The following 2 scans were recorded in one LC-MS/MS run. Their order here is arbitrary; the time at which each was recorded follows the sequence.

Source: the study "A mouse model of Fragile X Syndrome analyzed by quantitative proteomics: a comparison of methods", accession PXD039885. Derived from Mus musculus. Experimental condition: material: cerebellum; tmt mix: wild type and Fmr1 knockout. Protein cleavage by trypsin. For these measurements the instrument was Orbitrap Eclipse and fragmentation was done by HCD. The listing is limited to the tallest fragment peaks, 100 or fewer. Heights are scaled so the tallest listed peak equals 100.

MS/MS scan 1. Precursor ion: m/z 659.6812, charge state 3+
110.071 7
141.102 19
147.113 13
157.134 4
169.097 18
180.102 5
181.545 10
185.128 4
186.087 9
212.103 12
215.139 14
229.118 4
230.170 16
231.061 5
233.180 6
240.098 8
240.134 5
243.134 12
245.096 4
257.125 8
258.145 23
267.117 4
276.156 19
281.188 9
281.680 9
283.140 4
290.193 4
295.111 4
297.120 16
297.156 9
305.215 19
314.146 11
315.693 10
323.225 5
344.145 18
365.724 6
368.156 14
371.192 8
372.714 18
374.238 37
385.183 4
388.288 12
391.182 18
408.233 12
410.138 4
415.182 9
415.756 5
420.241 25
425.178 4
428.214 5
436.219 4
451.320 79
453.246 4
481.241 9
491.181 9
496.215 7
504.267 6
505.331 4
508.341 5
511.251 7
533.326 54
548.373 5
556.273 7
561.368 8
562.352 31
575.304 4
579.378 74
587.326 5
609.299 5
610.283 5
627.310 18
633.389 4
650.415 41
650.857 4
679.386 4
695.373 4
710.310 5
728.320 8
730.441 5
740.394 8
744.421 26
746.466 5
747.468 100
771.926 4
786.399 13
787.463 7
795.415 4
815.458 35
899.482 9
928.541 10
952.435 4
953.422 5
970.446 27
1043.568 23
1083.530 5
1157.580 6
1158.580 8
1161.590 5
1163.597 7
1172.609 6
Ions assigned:
- int. PA-CO, 141.102
- int. AI-CO, 157.134
- int. PA, 169.097
- int. AI, 185.128
- int. QG, 186.087
- a2, 215.139
- int. ID, 229.118
- int. DD, 231.061
- b2, 243.134
- int. M(+15.99)P, 245.096
- int. GQA, 257.125
- y2-NH3 2+, 281.680
- y2 2+, 290.193
- int. PAQ, 297.156
- tag ion, 305.215
- int. QGQ, 314.146
- int. IDD, 344.145
- y4-NH3 2+, 365.724
- b3, 371.192
- y4 2+, 374.238
- int. QGQA, 385.183
- int. AIDD, 415.182
- b4, 428.214
- y1, 451.320
- int. DDLM(+15.99), 491.181
- b5, 556.273
- y2-H2O, 561.368
- y2-NH3, 562.352
- y2, 579.378
- b6-H2O, 609.299
- b6-NH3, 610.283
- b6, 627.310
- y3-NH3, 633.389
- y3, 650.415
- y4-NH3, 730.441
- b7, 740.394
- y4, 747.468
- y12-NH3 2+, 795.415
- b9-H2O, 952.435
- b9-NH3, 953.422
- b9, 970.446
- b10, 1083.530
Peptide candidates:
1) LEQGQAIDDLM(+15.99)PAQK(+304.21) 0.99
Recorded at 37.8 min

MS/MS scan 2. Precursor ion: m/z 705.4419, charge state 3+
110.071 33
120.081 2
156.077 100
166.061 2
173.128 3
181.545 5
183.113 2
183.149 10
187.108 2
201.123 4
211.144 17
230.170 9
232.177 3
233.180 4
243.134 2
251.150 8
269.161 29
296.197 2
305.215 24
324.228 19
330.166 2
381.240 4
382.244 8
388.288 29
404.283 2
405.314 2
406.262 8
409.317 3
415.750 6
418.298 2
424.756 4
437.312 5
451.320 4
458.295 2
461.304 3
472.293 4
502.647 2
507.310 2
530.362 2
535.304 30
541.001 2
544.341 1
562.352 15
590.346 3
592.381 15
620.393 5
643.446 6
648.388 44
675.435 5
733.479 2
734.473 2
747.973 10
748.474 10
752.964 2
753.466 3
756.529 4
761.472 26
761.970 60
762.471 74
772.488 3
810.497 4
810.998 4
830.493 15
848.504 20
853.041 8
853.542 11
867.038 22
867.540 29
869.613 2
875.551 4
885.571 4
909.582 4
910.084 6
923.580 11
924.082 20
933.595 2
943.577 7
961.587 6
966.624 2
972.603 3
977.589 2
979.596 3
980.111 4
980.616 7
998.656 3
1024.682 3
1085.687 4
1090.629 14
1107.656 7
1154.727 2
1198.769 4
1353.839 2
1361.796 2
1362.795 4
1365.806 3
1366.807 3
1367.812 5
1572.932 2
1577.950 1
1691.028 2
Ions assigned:
- immonium H, 110.071
- y1, 156.077
- int. LS-CO, 173.128
- int. LS-H2O, 183.113
- int. PL-CO, 183.149
- int. LS, 201.123
- int. PL, 211.144
- int. EI, 243.134
- y2-H2O, 251.150
- y2, 269.161
- tag ion, 305.215
- int. PLL, 324.228
- int. SLE, 330.166
- y3, 382.244
- b1, 406.262
- int. PLLL, 437.312
- a2, 507.310
- int. K(+304.21)P, 530.362
- b2, 535.304
- int. EK(+304.21)-H2O, 544.341
- int. EK(+304.21), 562.352
- y5, 592.381
- a3, 620.393
- int. K(+304.21)PL, 643.446
- b3, 648.388
- int. LEK(+304.21), 675.435
- a4, 733.479
- b8-H2O 2+, 752.964
- b8-H2O 2+ isotope, 753.466
- int. K(+304.21)PLL, 756.529
- b4, 761.472
- b8 2+, 761.970
- int. SLEK(+304.21), 762.471
- int. LEK(+304.21)P, 772.488
- b9 2+, 810.497
- b9 2+ isotope, 810.998
- b5-H2O, 830.493
- b5, 848.504
- b10 2+, 867.038
- b10 2+ isotope, 867.540
- b11 2+, 923.580
- b11 2+ isotope, 924.082
- a6, 933.595
- b6-H2O, 943.577
- b6, 961.587
- y6, 1024.682
- b7, 1090.629
- y9, 1353.839
- y12-H2O, 1691.028
Peptide candidates:
1) (+304.21)-TEILSLEK(+304.21)PLLLH 0.99
Recorded at 56.6 min